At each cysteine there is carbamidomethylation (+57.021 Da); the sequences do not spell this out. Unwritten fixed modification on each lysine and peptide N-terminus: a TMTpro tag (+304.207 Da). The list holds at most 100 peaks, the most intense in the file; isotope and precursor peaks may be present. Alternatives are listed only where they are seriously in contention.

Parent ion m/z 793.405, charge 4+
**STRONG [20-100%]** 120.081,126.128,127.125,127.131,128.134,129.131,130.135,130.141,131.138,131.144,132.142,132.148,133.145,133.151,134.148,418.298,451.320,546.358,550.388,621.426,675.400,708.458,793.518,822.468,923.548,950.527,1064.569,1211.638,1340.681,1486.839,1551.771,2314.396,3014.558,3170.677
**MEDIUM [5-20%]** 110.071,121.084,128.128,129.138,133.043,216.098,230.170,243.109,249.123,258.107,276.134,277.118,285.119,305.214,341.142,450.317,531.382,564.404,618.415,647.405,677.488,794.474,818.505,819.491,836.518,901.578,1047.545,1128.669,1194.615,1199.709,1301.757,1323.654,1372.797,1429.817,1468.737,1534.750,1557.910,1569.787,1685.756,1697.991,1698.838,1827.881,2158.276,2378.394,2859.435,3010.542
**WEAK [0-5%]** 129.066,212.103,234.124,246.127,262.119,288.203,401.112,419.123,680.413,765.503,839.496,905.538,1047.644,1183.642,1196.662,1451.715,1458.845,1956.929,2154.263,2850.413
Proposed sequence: LQEFQNFEQTFEECISQSAVK [99%]
Modified residues: only the fixed ones; Elemental formula: C128[13C]14H218N30[15N]4O45S; Matched intensity: 76%; Cleavages seen: 17 of 20; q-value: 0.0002; From protein: Mitofusin-1 (Mfn1, Q8R4Z9); Observed mass: 3169.591 Da; Order taken from the database: F11-E13, C14-I15
Interpreted peaks:
imm. F	120.081
imm. F isotope	121.084
tag reporter	126.128
tag reporter	127.125
tag reporter	127.131
tag reporter	128.128
tag reporter	128.134
tag reporter	129.131
tag reporter	129.138
tag reporter	130.135
tag reporter	130.141
tag reporter	131.138
tag reporter	131.144
tag reporter	132.142
tag reporter	132.148
imm. C(cam)	133.043
tag reporter	133.145
tag reporter	133.151
tag reporter	134.148
int SQ	216.098
int NF-CO	234.124
int QN	243.109
int TF	249.123
int QE	258.107
int NF	262.119
int FQ	276.134
int EF	277.118
cleaved tag	305.214
int EEC-H2O	401.112
b1	418.298
int EEC	419.123
y1	451.320
b2	546.358
y2	550.388
y3	621.426
a3	647.405
b3	675.400
y4	708.458
a4	794.474
y5-H2O	818.505
y5-NH3	819.491
b4	822.468
y5	836.518
y6-H2O	905.538
y6	923.548
b5	950.527
b6-NH3	1047.545
b6	1064.569
a7	1183.642
b7-NH3	1194.615
y8	1196.662
b7	1211.638
b8-NH3	1323.654
b8	1340.681
b9-NH3	1451.715
b9	1468.737
b10-H2O	1551.771
b10	1569.787
b11-H2O	1698.838
b12-H2O	1827.881
b13-H2O	1956.929

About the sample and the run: Species: Rattus norvegicus. Conditions of this sample: material: hippocampus; time: young adult (8 weeks old at start); tmt mix: ethanol gavage and water gavage rats; fraction: 24. Enzymatic digestion was performed using trypsin. Tandem mass spectra were obtained on Q Exactive HF.